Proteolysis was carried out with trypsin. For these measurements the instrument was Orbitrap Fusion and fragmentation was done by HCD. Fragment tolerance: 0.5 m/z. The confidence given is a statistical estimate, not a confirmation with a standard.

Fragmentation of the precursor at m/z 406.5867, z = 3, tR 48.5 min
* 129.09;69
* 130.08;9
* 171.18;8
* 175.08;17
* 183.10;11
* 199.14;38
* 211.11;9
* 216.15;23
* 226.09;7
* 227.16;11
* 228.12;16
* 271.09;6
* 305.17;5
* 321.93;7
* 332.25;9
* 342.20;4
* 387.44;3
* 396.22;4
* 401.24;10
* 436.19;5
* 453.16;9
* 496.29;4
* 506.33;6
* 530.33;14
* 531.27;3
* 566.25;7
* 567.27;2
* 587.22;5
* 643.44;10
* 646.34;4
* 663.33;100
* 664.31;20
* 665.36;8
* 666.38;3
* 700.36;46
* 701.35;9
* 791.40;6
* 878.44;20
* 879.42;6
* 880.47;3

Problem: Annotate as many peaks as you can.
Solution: 175.08: y1, 199.14: a2, 227.16: b2, 305.17: y2-NH3, 332.25: y5++, 396.22: y6++, 436.19: y3-NH3, 453.16: y3, 496.29: y8++, 566.25: y4, 567.27: y4 13C, 646.34: y5-NH3, 663.33: y5, 664.31: y5 13C, 791.40: y6, 878.44: y7, 879.42: y7 13C

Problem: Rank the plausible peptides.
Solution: ILLSKPIMFR
Match confidence: confident